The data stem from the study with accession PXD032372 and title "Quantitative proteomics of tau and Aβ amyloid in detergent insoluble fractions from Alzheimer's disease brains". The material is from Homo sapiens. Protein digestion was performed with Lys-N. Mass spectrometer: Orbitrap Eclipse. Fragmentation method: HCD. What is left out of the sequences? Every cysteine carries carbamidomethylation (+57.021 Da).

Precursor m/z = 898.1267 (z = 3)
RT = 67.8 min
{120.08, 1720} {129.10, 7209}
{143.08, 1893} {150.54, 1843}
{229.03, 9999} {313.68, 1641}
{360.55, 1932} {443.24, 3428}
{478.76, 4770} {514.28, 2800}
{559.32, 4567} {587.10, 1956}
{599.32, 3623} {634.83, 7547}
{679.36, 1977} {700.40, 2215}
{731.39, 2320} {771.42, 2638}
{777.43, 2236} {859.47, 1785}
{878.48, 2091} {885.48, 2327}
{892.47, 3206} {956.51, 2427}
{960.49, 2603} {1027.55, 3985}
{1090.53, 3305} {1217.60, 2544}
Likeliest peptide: KTVQTAAANAASTAASSAAQNAFKGNQI
Match confidence: probable, 90%
Could also be: none in contention
Mods: none | Backbone bonds with an ion: 7 of 27 | Taxon: Homo sapiens | Precursor neutral mass: 2691.358 Da | Order not fixed by the main ion series: K1-A7, A8-N9, S12-A15, S16-N21, A22-F23, K24-I28
Ion assignments: 120.08 imm. F; 143.08 int(AA); 443.24 b9(2+); 478.76 b10(2+); 514.28 b11(2+); 559.32 y5; 599.32 b13-18(2+); 634.83 b14-18(2+); 679.36 b15(2+); 700.40 b7; 777.43 y7; 885.48 b9; 956.51 b10; 1027.55 b11